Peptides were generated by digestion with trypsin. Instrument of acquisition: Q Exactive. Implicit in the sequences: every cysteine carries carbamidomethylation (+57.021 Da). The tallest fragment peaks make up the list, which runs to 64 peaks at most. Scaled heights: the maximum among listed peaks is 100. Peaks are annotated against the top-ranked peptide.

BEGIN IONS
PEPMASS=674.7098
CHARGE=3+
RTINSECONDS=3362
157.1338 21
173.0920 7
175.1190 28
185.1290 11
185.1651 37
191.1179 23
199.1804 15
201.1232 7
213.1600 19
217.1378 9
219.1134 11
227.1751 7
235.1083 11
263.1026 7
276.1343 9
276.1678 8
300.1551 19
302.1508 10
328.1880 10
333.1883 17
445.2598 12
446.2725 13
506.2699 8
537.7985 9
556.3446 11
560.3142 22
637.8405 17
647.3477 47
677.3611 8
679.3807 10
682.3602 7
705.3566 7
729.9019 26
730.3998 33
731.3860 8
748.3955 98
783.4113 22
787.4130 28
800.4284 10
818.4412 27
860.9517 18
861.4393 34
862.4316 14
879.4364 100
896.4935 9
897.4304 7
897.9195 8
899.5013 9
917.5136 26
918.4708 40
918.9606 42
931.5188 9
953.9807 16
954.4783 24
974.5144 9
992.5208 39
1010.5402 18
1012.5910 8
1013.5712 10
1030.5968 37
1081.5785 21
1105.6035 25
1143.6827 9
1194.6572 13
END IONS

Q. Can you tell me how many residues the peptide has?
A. Its length is 18 residues.

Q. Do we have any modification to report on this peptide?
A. No modifications to list.

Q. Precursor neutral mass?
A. Result 2021.108 Da; calc: (m/z − 1.00728) × 3.

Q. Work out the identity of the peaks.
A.
y8 879.4364
y7 748.3955
y6 647.3477
y9 992.5208
a2 185.1651
b9 1030.5968
y1 175.1190
b7 818.4412
b8 917.5136
y10 1105.6035
y5 560.3142
b2 213.1600
y3 333.1883
int LI-CO 199.1804
y4 446.2725
int DF-CO 235.1083
b12-H2O^2+ 679.3807
b9-NH3 1013.5712
b3 328.1880
b7-H2O 800.4284
b10 1143.6827
y9-H2O 974.5144
b8-H2O 899.5013
b9-H2O 1012.5910
y2 276.1678
int TV 201.1232
int DF 263.1026
int LI 227.1751

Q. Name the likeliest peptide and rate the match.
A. LVDFKNTVLIMTSNLGTR - 0.99

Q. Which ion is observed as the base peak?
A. Identity of m/z 879.4364: y8 - the last 8 residues (MTSNLGTR), charge 1+.

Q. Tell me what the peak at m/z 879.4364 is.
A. The peak at m/z 879.4364 is assigned to y8, which represents the last 8 residues (MTSNLGTR), charge 1+.